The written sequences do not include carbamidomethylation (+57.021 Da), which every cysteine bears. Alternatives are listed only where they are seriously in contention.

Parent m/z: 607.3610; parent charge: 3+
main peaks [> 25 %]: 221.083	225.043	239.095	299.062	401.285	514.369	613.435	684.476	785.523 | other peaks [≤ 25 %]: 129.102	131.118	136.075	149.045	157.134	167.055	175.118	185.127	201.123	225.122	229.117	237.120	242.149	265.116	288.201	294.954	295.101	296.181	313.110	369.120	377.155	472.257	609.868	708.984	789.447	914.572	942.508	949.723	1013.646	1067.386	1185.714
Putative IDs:
#1 LQTYKTAVETAVLLLR selected as M+1: 0.90
PTMs: none | Formula: C83H143N21O24 | Calculated monoisotopic mass: 1818.0615 Da | Bonds covered: 10 of 15 | Protein: T-complex protein 1 subunit gamma (CCT3, P49368) | Measured neutral mass: 1819.061 Da (M+1 peak)
Peak assignments:
y4 514.37
y5 613.44
y7 785.52
y6 684.48
y3 401.29
b2 242.15
immonium Y 136.08
y11 1185.71
y8 914.57
y1 175.12
b2-NH3 225.12
y2 288.20

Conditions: The sample under study is from Homo sapiens. The proteins were cleaved with trypsin. For these spectra the fragmentation method was HCD.